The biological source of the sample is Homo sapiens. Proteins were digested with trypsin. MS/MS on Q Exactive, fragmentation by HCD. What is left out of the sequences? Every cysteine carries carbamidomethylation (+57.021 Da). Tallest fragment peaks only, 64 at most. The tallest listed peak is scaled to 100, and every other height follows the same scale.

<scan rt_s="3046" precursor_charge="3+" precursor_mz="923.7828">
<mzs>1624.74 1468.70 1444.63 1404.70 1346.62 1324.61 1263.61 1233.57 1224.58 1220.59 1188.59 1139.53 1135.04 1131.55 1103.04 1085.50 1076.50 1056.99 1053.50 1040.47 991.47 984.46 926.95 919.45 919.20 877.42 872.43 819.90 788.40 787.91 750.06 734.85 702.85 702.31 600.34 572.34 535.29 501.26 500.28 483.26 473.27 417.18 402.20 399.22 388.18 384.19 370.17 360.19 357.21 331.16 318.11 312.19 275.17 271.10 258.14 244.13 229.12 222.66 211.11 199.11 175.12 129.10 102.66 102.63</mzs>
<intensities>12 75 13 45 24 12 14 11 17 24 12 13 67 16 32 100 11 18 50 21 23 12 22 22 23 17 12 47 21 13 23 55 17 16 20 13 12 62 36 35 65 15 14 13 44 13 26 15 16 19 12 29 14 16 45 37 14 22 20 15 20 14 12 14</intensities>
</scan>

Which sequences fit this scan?
SGVSGIVGMEVDGLPFHNTHAEM(ox)IQK
Confidence: 0.99

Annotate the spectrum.
275.17,y2
535.29,y4
872.43,y7
1224.58,y10
1468.70,y12
734.85,y12^2
819.90,y14^2
877.42,y15^2
926.95,y16^2
991.47,y17^2
1056.99,y18^2
1085.50,y19^2
1135.04,y20^2
1263.61,y23^2
244.13,b3
331.16,b4
388.18,b5
501.26,b6
600.34,b7
788.40,b9
1053.50,b21^2
129.10,y1-H2O
258.14,y2-NH3
1404.70,y12-CH4SO
702.85,y12-CH4SO^2
787.91,y14-CH4SO^2
1076.50,y19-H2O^2
1103.04,y20-CH4SO^2
370.17,b5-H2O
483.26,b6-H2O
360.19,a5
473.27,a6
572.34,a7
211.11,int(EV-H2O)
229.12,int(EV)
318.11,int(GME)
357.21,int(VSGI)
417.18,int(VGME)

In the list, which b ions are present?
b3, b4, b5, b6, b7, b9 and b21.

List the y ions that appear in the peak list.
y2, y4, y7, y10, y12, y14, y15, y16, y17, y18, y19, y20 and y23.